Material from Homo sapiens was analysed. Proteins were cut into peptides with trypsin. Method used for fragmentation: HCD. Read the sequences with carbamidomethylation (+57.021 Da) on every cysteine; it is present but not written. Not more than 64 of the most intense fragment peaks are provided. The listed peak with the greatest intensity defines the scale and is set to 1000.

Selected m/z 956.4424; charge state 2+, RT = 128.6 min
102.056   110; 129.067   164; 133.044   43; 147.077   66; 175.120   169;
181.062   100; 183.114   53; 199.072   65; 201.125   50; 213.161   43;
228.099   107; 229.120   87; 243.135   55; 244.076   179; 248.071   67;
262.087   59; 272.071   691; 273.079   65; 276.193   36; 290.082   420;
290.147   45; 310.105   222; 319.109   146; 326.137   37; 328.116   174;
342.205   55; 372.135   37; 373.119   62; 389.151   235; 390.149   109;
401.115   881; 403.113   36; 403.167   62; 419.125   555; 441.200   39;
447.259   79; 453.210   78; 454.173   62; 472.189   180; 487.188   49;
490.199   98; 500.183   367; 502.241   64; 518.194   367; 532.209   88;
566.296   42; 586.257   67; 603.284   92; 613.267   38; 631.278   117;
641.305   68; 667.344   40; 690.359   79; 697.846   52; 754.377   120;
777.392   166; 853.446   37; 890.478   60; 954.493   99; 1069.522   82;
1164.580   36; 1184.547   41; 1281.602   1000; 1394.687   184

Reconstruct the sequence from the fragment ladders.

Precursor at m/z 956.4424 and 2+, hence neutral mass 1910.870 Da.

y ions, from the C-terminus, starting at water plus a proton (19.018):
y1 175.120: +156.102 = R
y2 290.147: +115.027 = a mass that would fit D
y3 453.210: +163.063 = Y
y4 566.296: +113.086 = L/I
y5 667.344: +101.048 = T
y6 754.377: +87.033 = S
y7 853.446: +99.069 = V
y8 954.493: +101.047 = T
y9 1069.522: +115.029 = D
y10 1184.547: +115.025 = D
y11 1281.602: +97.055 = P
y12 1394.687: +113.085 = L/I
Remainder from the last y ion to MH+: 517.19 = a gap that this step does not resolve

Here is the b series, read from the N-terminus and starting from a proton (1.007):
b2 290.082: +289.075 = perhaps C(+57.02) + E (order unknown)
b3 419.125: +129.043 = E
b4 518.194: +99.069 = V
b5 631.278: +113.084 = L/I

What the steps support is [gap 289.075]EVLPDDTVSTLY[gap 115.027]R; they leave the rest open. Leu and Ile weigh the same, so both are written L.

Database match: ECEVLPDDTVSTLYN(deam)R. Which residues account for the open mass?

Gap 289.075 -> EC(cam) (289.073)
Gap 115.027 -> N(deam) (115.027)
Total: 1910.857 Da calculated, 1910.870 Da from the precursor.

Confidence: high
Explained peaks: 1281.60 = y11, 401.12 = b3-H2O, 272.07 = b2-H2O, 419.13 = b3, 290.08 = b2, 500.18 = b4-H2O, 518.19 = b4, 389.15 = CEV internal, 1394.69 = y12, 328.12 = PDD internal, 175.12 = y1, 754.38 = y6, 631.28 = b5, 102.06 = a1, 954.49 = y8, 490.20 = a4, 603.28 = a5, 229.12 = EV internal, 1069.52 = y9, 453.21 = y3, 641.31 = y11(2+), 262.09 = a2, 342.21 = EVL internal, 183.11 = TV-H2O internal, 697.85 = y12(2+), 201.13 = TV internal, 290.15 = y2, 133.04 = Imm-C(cam), 213.16 = VL internal, 566.30 = y4, 1184.55 = y10, 667.34 = y5, 441.20 = LPDD internal, 613.27 = b5-H2O, 853.45 = y7